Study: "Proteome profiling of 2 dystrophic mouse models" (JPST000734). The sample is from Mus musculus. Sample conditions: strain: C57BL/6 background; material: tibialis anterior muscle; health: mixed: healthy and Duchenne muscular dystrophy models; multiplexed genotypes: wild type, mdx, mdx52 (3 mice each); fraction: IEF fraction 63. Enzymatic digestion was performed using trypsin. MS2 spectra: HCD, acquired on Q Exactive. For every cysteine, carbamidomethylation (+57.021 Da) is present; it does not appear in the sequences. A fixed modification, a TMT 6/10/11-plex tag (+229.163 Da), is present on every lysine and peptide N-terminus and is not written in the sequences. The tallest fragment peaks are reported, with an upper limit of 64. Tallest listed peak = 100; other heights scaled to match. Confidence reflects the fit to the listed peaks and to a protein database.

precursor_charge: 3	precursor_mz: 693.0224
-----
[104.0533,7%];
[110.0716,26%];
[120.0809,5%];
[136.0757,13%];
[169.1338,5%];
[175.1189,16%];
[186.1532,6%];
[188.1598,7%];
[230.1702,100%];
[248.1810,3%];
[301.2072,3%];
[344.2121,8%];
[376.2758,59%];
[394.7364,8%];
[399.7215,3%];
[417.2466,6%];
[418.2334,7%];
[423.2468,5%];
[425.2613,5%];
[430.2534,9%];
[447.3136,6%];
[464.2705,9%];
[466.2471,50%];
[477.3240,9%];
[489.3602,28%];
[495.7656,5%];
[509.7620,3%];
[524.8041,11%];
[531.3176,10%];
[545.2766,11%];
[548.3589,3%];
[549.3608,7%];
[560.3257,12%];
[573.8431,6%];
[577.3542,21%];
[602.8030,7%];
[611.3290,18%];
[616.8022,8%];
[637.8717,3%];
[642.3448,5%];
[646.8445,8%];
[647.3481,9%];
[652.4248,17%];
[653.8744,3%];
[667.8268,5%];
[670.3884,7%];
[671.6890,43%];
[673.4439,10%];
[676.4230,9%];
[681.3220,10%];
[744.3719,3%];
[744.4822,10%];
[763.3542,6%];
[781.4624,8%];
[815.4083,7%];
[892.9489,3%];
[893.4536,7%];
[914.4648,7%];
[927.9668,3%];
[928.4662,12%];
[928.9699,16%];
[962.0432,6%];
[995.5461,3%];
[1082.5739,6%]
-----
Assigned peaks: y1 = 376.2758, y2 = 489.3602, y3 = 652.4248, y4 = 781.4624, b2 = 418.2334, b3 = 531.3176, b4++ = 344.2121, b6++ = 466.2471, b7++ = 509.7620, y6-CH4SO = 995.5461, y7-CH4SO = 1082.5739, b4-NH3 = 670.3884, b5-H2O++ = 399.7215, b6-NH3 = 914.4648, precursor-CH4SO+++ = 671.6890, imm. M = 104.0533, imm. Y = 136.0757, tag ion = 230.1702
Best candidate: GMLREDSMM(+15.99)EYLK - 60% / GMLREDSM(+15.99)MEYLK - 40%
Positional isomers that this scan does not fully resolve.
From protein: Radixin (Rdx, P26043)
Residues: 181-193